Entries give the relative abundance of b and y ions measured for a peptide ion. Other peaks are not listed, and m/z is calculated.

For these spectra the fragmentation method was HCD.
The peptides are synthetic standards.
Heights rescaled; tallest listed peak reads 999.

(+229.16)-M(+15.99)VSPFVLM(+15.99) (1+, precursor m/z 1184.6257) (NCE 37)
```text
1019.5797 : 110 <b7>;
906.4957 : 370 <b6>;
807.4272 : 509 <b5>;
709.3589 : 30 <y6>;
660.3588 : 20 <b4>;
622.3269 : 200 <y5>;
563.3060 : 839 <b3>;
525.2741 : 20 <y4>;
476.2740 : 679 <b2>;
378.2057 : 60 <y3>;
377.2056 : 999 <b1>;
279.1373 : 230 <y2>;
166.0532 : 180 <y1>
```

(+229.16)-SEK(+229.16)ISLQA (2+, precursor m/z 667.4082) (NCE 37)
```text
1116.7029 : 40 <b6>;
1017.6142 : 50 <y7>;
1003.6188 : 100 <b5>;
916.5868 : 60 <b4>;
888.5716 : 110 <y6>;
803.5027 : 90 <b3>;
622.8843 : 829 <b7^2>;
558.8551 : 659 <b6^2>;
502.3130 : 999 <b5^2>;
458.7970 : 300 <b4^2>;
446.2448 : 180 <b2>;
331.1976 : 30 <y3>;
317.2022 : 110 <b1>;
218.1135 : 100 <y2>
```

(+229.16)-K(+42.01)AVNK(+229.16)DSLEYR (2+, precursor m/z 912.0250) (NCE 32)
```text
1648.9310 : 90 <b10>;
1485.8677 : 130 <b9>;
1423.7743 : 160 <y10>;
1356.8251 : 30 <b8>;
1352.7372 : 60 <y9>;
1253.6687 : 100 <y8>;
1243.7411 : 30 <b7>;
1156.7090 : 509 <b6>;
1139.6259 : 60 <y7>;
1041.6821 : 50 <b5>;
824.9692 : 130 <b10^2>;
782.3679 : 80 <y6>;
743.4375 : 220 <b9^2>;
712.3907 : 80 <y10^2>;
684.4242 : 90 <b4>;
678.9162 : 60 <b8^2>;
676.8722 : 40 <y9^2>;
667.3409 : 999 <y5>;
627.3380 : 20 <y8^2>;
622.3741 : 50 <b7^2>;
580.3090 : 40 <y4>;
578.8582 : 150 <b6^2>;
570.3813 : 110 <b3>;
471.3128 : 180 <b2>;
467.2249 : 50 <y3>;
400.2757 : 380 <b1>;
338.1823 : 519 <y2>;
175.1190 : 280 <y1>
```

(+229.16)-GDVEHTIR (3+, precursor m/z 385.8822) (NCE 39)
```text
655.3522 : 30 <y5>;
630.3297 : 150 <b4>;
526.3096 : 130 <y4>;
501.2870 : 210 <b3>;
402.2186 : 999 <b2>;
389.2507 : 300 <y3>;
384.1979 : 20 <b5^2>;
288.2030 : 100 <y2>;
287.1917 : 60 <b1>;
263.6584 : 60 <y4^2>;
175.1190 : 260 <y1>
```

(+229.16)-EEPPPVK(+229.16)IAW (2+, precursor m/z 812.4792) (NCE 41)
```text
1265.7455 : 20 <y9>;
1136.7029 : 310 <y8>;
1039.6501 : 410 <y7>;
942.5974 : 290 <y6>;
878.4821 : 80 <b6>;
845.5446 : 40 <y5>;
746.4763 : 210 <y4>;
710.4342 : 50 <b9^2>;
682.3609 : 80 <b4>;
674.9156 : 120 <b8^2>;
618.3737 : 370 <b7^2>;
585.3082 : 460 <b3>;
568.8551 : 20 <y8^2>;
520.3287 : 100 <y7^2>;
488.2554 : 999 <b2>;
471.8023 : 20 <y6^2>;
359.2128 : 859 <b1>;
276.1343 : 10 <y2>;
205.0972 : 30 <y1>
```

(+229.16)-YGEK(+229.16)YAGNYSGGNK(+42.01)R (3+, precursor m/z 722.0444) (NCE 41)
```text
1228.5706 : 110 <y11>;
1099.6188 : 20 <b5>;
1065.5072 : 190 <y10>;
994.4701 : 240 <y9>;
937.4486 : 60 <y8>;
936.5555 : 20 <b4>;
910.4544 : 70 <b13^2>;
886.4499 : 140 <y14^2>;
857.9391 : 20 <y13^2>;
853.4329 : 60 <b12^2>;
824.9222 : 50 <b11^2>;
823.4057 : 130 <y7>;
796.4115 : 50 <b10^2>;
793.4178 : 90 <y12^2>;
752.8954 : 100 <b9^2>;
671.3638 : 350 <b8^2>;
660.3423 : 230 <y6>;
614.3423 : 130 <b7^2>;
585.8316 : 150 <b6^2>;
579.2976 : 280 <b3>;
573.3104 : 170 <y5>;
550.3130 : 200 <b5^2>;
516.2889 : 60 <y4>;
468.7814 : 240 <b4^2>;
459.2674 : 40 <y3>;
450.2550 : 150 <b2>;
393.2336 : 370 <b1>;
345.2245 : 160 <y2>;
175.1190 : 999 <y1>
```

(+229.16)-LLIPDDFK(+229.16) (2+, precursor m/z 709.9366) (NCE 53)
```text
850.4508 : 20 <y5>;
638.3711 : 20 <y3>;
569.4224 : 10 <b3>;
523.3442 : 80 <y2>;
456.3383 : 280 <b2>;
376.2757 : 100 <y1>;
343.2543 : 999 <b1>
```

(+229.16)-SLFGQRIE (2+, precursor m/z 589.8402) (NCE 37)
```text
862.4781 : 150 <y7>;
762.4348 : 210 <b5>;
749.3940 : 200 <y6>;
634.3762 : 200 <b4>;
602.3256 : 140 <y5>;
577.3547 : 500 <b3>;
545.3042 : 30 <y4>;
516.3136 : 190 <b7^2>;
459.7716 : 999 <b6^2>;
430.2863 : 340 <b2>;
417.2456 : 50 <y3>;
317.2022 : 220 <b1>;
261.1445 : 110 <y2>;
148.0604 : 80 <y1>
```